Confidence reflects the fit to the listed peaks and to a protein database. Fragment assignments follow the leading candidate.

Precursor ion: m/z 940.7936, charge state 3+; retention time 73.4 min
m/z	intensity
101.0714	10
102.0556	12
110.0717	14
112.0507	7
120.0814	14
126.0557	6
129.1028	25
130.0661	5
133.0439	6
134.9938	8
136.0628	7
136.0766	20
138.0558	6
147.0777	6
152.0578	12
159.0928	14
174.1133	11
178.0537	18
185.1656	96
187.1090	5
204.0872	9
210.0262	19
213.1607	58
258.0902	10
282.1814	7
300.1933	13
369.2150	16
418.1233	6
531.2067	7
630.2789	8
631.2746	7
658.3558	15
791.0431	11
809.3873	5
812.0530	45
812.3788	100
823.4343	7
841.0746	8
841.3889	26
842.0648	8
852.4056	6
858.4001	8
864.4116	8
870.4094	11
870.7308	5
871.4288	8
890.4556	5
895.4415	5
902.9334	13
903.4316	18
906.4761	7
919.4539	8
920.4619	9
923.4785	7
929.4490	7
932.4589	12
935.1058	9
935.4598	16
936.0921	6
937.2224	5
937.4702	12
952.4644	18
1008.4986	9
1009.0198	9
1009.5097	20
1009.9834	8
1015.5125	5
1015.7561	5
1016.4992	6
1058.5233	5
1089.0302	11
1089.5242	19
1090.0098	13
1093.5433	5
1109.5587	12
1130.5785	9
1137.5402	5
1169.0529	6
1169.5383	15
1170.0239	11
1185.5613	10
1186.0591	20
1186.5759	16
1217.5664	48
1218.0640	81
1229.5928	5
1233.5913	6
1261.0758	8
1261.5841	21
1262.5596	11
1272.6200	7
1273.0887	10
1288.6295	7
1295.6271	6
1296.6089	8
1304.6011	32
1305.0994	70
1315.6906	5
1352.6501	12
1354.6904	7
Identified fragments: 102.0556: imm. E, 129.1028: y1-H2O, 133.0439: imm. C(cam), 136.0766: imm. Y, 159.0928: imm. W, 185.1656: a2, 213.1607: b2, 282.1814: b3-H2O, 300.1933: b3, 369.2150: b4-H2O, 418.1233: int. PC[Carbamidomethyl]C[Carbamidomethyl], 531.2067: int. PC[Carbamidomethyl]C[Carbamidomethyl]I, 630.2789: int. PC[Carbamidomethyl]C[Carbamidomethyl]IV, 823.4343: y6, 852.4056: y14^2, 902.9334: y15^2, 903.4316: y15^2 M+1, 919.4539: y7-H2O, 920.4619: y16-CH4SO^2, 935.1058: p-NH3^3, 937.4702: y7, 952.4644: y16^2, 1008.4986: y8, 1009.0198: y17^2, 1016.4992: b9, 1089.0302: y18^2, 1089.5242: y18^2 M+1, 1109.5587: y9, 1169.0529: y19^2, 1185.5613: y20-CH4SO^2, 1186.0591: y20-CH4SO^2 M+1, 1186.5759: b11-H2O, 1217.5664: y20^2, 1218.0640: y20^2 M+1, 1261.0758: y21^2, 1261.5841: y21^2 M+1, 1295.6271: y10, 1304.6011: y22^2, 1305.0994: y22^2 M+1, 1352.6501: y11
Match: LVSSPC[Carbamidomethyl]C[Carbamidomethyl]IVTSTYGWTANMERIM[Oxidation]K
Posterior probability: 55%
Not ruled out: LVSSPC[Carbamidomethyl]C[Carbamidomethyl]IVTSTYGWTANM[Oxidation]ERIMK, probability 40%
Localization is not certain.
Protein match: Heat shock protein HSP 90-beta (HSP90AB1, P08238)
Neutral mass: 2819.359 Da

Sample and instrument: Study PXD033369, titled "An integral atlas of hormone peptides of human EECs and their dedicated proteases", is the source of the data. The sample under study is from Homo sapiens. Sample details: genotype: PCSK1 knockout. Digestion of the proteins employed trypsin. Recorded on Orbitrap Exploris 480.